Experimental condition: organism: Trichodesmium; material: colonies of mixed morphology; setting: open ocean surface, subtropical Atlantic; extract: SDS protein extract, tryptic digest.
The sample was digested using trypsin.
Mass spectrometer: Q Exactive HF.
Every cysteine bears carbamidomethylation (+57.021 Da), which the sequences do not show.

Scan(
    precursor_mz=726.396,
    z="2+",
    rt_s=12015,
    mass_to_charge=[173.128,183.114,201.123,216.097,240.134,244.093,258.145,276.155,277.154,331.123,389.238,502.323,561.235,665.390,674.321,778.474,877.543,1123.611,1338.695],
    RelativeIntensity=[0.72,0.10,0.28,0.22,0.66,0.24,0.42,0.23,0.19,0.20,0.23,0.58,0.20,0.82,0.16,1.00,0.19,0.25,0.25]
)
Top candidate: LSGADMVIYLLEK 0.99
PTMs: none
Molecular formula: C66H110N14O20S
Intensity explained: 97%
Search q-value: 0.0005
Residues the ladder does not order: D5-M6, E12-K13
Fragment annotation: y6 = 778.474; y5 = 665.390; a2 = 173.128; b3-H2O = 240.134; y4 = 502.323; b3 = 258.145; b2 = 201.123; y9 = 1123.611; y12 = 1338.695; internal GAD = 244.093; y2 = 276.155; y3 = 389.238; internal SGA = 216.097; internal SGAD = 331.123; internal IY = 277.154; y7 = 877.543; b7 = 674.321; b2-H2O = 183.114